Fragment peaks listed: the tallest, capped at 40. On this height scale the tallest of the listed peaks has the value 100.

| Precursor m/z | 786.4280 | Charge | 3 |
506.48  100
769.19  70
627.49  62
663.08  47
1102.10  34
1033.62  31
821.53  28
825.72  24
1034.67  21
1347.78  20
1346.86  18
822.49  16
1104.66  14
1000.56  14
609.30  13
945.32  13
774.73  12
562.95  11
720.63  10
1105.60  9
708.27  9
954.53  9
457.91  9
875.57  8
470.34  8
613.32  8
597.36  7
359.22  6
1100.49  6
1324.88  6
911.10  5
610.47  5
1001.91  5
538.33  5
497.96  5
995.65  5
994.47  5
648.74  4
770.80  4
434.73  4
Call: [TMT6plex]-EVRPNADLEAPDLVASLYR, confident, 99%
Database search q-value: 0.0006 | From protein: Proteasome-associated protein ECM29 (PAPYR_4887, A0ABQ8UJV9) | Protein positions: 264-282 | Measured neutral mass: 2356.262 Da | Order not shown by the fragments: V2-D7, P11-D12, S16-R19
Ions assigned: 359.22 b1, 506.48 b7(2+), 538.33 y4, 562.95 b8(2+), 597.36 b3-NH3, 609.30 y5, 610.47 y5 isotope, 627.49 b9(2+), 663.08 b10(2+), 708.27 y6, 769.19 b12(2+), 821.53 y7, 822.49 y7 isotope, 825.72 b13(2+) or b5, 945.32 b16-H2O(2+), 994.47 b7-NH3, 1033.62 y9, 1034.67 y9 isotope, 1104.66 y10, 1105.60 y10 isotope, 1324.88 b10, 1346.86 y12, 1347.78 y12 isotope

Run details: The sample derives from Paratrimastix pyriformis. Experimental condition: material: cells; tmt channels: differential centrifugation subcellular fractions (LOPIT). Proteolysis: trypsin. Spectra from Orbitrap Fusion, fragmentation method CID. Expect fragment mass errors of up to 0.5 m/z.